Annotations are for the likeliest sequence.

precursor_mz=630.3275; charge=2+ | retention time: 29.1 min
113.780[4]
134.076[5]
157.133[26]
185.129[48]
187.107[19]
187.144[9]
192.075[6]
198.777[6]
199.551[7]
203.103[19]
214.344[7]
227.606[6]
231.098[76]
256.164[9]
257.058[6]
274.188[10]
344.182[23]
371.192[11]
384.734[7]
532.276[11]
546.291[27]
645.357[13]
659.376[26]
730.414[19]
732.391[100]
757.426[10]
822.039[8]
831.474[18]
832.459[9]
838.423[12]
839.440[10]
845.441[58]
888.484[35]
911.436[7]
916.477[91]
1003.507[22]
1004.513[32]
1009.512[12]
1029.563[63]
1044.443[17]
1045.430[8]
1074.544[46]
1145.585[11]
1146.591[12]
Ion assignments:
203.103,a2
231.098,b2
344.182,b3
546.291,y5
659.376,y6
730.414,y7
845.441,y8
916.477,y9
1029.563,y10
Call: TEIADAIAEQAK, 99%
Modifications: none
Elemental formula: C53H90N14O21
Error: -0.0 ppm
Intensity explained: 41%
Backbone bonds with an ion: 6 of 11
From protein: L-lysine--8-amino-7-oxononanoate transaminase (bioK2, A0A0D8FS89)
Protein positions: 54-65
Measured neutral mass: 1258.640 Da
Apparently also in the isolation window: LAADGVSIEEVR [z=2] - b2 185.129, y2 274.188, b4 371.192, y4 532.276, y5 645.357, y6 732.391, y8 888.484, y9 1003.507, y10 1074.544, y11 1145.585

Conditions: Sample from Ferrimicrobium acidiphilum DSM 19497. Sample conditions: strain: DSM 19497; material: cells. Proteolysis: trypsin. Spectra were acquired by HCD fragmentation; the instrument was Orbitrap Fusion.